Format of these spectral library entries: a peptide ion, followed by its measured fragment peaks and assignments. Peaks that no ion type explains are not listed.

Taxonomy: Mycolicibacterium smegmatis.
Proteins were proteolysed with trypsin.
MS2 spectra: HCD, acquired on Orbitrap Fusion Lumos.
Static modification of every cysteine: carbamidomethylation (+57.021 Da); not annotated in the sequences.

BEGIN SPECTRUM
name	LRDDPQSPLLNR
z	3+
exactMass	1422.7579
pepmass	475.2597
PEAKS
175.118 = 14.2% = y1 / 250.627 = 18.3% = b4²⁺ / 306.694 = 41.7% = y5²⁺
402.245 = 25.3% = y3 / 500.245 = 82.5% = b4 / 515.327 = 28.1% = y4
612.380 = 100.0% = y5 / 699.413 = 36.3% = y6 / 725.356 = 18.9% = b6
END SPECTRUM
Match confidence: confident

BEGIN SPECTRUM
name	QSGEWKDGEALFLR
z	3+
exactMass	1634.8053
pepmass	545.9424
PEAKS
175.118 = 48.3% = y1 / 407.178 = 26.2% = b7-H2O²⁺ / 435.270 = 97.4% = y3
539.938 = 85.9% = precursor-H2O³⁺ / 540.269 = 100.0% = precursor-NH3³⁺ / 548.353 = 46.0% = y4
617.828 = 34.6% = y10²⁺ / 619.391 = 71.1% = y5 / 710.861 = 26.1% = y12²⁺
711.363 = 39.9% = y12²⁺ isotope / 805.448 = 34.3% = y7 / 920.476 = 68.9% = y8
END SPECTRUM
Match confidence: confident